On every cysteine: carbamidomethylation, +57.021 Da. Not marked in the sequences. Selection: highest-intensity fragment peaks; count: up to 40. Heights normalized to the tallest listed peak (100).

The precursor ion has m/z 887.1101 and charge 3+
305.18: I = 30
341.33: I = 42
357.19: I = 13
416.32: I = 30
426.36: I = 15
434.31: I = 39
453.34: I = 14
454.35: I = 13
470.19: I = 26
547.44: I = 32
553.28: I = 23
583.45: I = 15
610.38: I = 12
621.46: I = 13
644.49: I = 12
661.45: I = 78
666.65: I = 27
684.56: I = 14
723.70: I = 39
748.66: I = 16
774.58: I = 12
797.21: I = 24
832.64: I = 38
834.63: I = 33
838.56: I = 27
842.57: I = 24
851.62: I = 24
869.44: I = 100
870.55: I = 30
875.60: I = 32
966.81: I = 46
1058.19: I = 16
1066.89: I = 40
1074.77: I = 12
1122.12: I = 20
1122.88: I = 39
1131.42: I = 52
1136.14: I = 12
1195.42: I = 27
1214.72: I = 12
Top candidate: GNVKETVGNVTDNKELEKEGQQDK
Conf.: high, 90%
Modifications: none; Chemical formula: C109H183N33O44; Monoisotopic mass: 2658.3097 Da; Bond coverage: 9 of 23; Protein's organism: Staphylococcus aureus; Measured neutral mass: 2658.308 Da; Order taken from the database: G1-V3, T6-V7, G8-D12, K14-E15, L16-E17, K18-D23
Fragment annotation:
666.65  y11(2+)
723.70  y12(2+)
797.21  y21(3+)
832.64  y7
838.56  b23(3+)
966.81  y17(2+)
1066.89  y19(2+)
1074.77  y9
1122.12  y20-H2O(2+)
1131.42  y20(2+)
1195.42  y21(2+)
1214.72  b12

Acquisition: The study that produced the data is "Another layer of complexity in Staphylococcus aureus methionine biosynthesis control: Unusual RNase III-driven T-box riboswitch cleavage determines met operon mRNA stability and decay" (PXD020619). The sample under study is from Staphylococcus aureus subsp. aureus str. Newman. Sample details: strain: Newman; material: cells; medium: chemically defined medium without methionine; treatment: methionine addition after methionine deprivation; dose: 10 mM methionine. The protein sample was treated with trypsin for digestion. MS2 resolution: low (0.5 m/z tolerance).